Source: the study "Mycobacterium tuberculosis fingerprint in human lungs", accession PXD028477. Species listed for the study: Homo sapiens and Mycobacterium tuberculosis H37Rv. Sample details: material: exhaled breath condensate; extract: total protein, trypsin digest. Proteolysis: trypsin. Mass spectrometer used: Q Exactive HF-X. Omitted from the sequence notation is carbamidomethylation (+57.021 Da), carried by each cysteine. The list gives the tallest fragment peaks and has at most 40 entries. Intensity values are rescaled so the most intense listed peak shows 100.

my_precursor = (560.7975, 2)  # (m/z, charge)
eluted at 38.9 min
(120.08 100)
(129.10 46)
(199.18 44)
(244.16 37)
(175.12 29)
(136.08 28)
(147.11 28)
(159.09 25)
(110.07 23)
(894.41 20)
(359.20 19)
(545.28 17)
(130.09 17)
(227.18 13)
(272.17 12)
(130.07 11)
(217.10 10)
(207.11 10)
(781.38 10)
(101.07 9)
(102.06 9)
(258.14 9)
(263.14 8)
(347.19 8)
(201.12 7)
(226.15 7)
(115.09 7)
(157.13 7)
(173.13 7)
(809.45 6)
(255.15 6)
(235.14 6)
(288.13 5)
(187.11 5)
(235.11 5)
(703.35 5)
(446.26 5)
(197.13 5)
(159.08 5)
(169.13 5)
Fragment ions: y1+ = 147.11, y3+ = 347.19, y4+ = 446.26, b2+ = 227.18, y1-H2O+ = 129.10, y1-NH3+ = 130.09, y2-H2O+ = 258.14, a2+ = 199.18, immonium E = 102.06, immonium F = 120.08
Peptide matches:
1. LIGDFEVAEK, probability 85%
2. none of these, probability 15%
PTMs: none
Chemical formula: C51H81N11O17
Theoretical neutral mass: 1119.5812 Da
Precursor error: -0.7 ppm
Share of listed intensity explained: 44%
Protein match: Apolipoprotein B-100 (APOB, P04114)
Protein's organism: Homo sapiens
Neutral mass: 1119.580 Da
Specificity: one end was not made by the enzyme